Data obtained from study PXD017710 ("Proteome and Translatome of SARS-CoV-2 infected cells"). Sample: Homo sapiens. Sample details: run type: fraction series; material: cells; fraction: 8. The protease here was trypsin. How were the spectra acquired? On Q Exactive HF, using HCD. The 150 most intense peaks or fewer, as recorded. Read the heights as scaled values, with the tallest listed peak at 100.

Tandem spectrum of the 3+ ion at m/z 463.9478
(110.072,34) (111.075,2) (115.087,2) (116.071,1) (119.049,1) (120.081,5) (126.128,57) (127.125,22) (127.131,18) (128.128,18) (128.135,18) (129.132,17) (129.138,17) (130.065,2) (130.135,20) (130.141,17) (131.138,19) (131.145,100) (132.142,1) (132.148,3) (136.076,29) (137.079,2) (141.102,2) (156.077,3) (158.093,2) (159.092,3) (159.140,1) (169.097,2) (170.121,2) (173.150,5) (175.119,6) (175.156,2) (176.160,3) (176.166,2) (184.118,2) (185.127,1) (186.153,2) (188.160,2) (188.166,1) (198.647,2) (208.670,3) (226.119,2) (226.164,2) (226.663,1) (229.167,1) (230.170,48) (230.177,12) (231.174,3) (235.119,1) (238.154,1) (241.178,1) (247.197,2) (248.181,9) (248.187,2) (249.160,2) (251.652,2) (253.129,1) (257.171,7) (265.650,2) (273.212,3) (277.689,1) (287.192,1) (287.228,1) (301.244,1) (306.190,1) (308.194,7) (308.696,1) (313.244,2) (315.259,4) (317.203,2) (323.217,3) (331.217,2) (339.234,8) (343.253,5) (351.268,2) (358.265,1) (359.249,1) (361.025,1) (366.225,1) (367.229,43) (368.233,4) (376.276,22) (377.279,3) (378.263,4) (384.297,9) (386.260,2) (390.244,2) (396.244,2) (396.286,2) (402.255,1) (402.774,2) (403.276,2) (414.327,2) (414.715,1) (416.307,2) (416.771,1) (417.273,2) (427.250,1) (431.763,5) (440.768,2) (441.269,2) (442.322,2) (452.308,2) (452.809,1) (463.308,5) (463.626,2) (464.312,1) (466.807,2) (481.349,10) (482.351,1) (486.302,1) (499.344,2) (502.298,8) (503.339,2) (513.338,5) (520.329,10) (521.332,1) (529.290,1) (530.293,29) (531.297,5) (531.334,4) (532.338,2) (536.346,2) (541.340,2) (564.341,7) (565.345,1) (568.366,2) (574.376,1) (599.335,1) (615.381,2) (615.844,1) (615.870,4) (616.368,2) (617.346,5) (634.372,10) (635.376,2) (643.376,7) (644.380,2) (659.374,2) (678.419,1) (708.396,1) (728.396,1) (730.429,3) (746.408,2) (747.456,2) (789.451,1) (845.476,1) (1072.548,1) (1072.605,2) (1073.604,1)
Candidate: (tmt)-HYILNGSK(tmt)
P(correct): 98%
PTMs: a TMT 6/10/11-plex tag on the N-terminus and a TMT 6/10/11-plex tag on K8
Molecular formula: C58[13C]8H106N14[15N]2O16
Calculated mass: 1388.8182 Da
Precursor error: +2.4 ppm
Explained intensity: 70%
Cleavages seen: 6 of 7
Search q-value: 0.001
Neutral mass: 1388.822 Da
Peak labels:
376.276 y1
520.329 y3
634.372 y4
747.456 y5
367.229 b1
184.118 b1^2
530.293 b2
265.650 b2^2
643.376 b3
358.265 y1-18
359.249 y1-17
617.346 y4-17
730.429 y5-17
339.234 a1
502.298 a2
615.381 a3
110.072 Imm-H
136.076 Imm-Y
230.170 whole tag
126.128 tag reporter
127.125 tag reporter
127.131 tag reporter
128.128 tag reporter
128.135 tag reporter
129.132 tag reporter
129.138 tag reporter
130.135 tag reporter
130.141 tag reporter
131.138 tag reporter
131.145 tag reporter
111.075 Imm-H M+1
132.142 tag reporter M+1
132.148 tag reporter M+1
137.079 Imm-Y M+1
231.174 whole tag M+1
368.233 b1 M+1
377.279 y1 M+1
521.332 y3 M+1
531.297 b2 M+1
635.376 y4 M+1
644.380 b3 M+1